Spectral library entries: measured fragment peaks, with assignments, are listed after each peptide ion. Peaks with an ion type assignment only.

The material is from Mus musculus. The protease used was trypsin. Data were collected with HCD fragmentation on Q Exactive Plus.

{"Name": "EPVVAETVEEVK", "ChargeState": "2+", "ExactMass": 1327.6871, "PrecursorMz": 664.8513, "MZ": [102.06, 129.10, 130.09, 147.11, 199.11, 209.09, 246.18, 298.17, 308.16, 407.23, 478.27, 504.27, 603.33, 704.38, 833.42, 904.46, 1003.53, 1102.61], "intensity": [148, 630, 194, 322, 155, 196, 141, 103, 139, 316, 110, 140, 104, 312, 433, 999, 367, 100], "annotation": ["a1", "y1-18", "y1-17", "y1", "a2", "b2-18", "y2", "a3", "b3-18", "b4-18", "b5-18", "y4", "y5", "y6", "y7", "y8", "y9", "y10"]}
Conf.: 99%

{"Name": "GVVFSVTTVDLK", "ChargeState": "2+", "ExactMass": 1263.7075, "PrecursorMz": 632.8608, "MZ": [120.08, 129.10, 130.09, 147.11, 157.10, 256.16, 260.20, 375.22, 676.39, 775.46, 862.49, 1009.55], "intensity": [999, 656, 194, 315, 255, 214, 159, 107, 210, 142, 334, 244], "annotation": ["imm. F", "a2", "y1-17", "y1", "b2", "b3", "y2", "y3", "y6", "y7", "y8", "y9"]}
Conf.: 99%

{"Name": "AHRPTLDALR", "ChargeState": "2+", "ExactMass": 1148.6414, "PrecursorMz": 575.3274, "MZ": [86.10, 88.04, 110.07, 112.09, 157.11, 158.09, 175.12, 181.11, 209.10, 271.18, 348.18, 359.24, 365.20, 396.21, 431.73, 471.28, 474.27, 566.82, 785.45, 791.41, 862.45, 924.53, 947.54, 975.53], "intensity": [666, 80, 229, 167, 118, 189, 884, 94, 419, 86, 158, 999, 310, 144, 141, 121, 81, 238, 957, 711, 257, 183, 158, 142], "annotation": ["imm. L/I", "imm. D", "imm. H", "imm. R-17", "y1-18", "y1-17", "y1", "a2", "b2", "y2-17", "b3-17", "y3", "b3", "b7^2+", "b8^2+", "y8^2+", "y4", "precursor-17^2+", "y7", "b7", "b8", "y8-17", "a9", "b9"]}
Conf.: 99%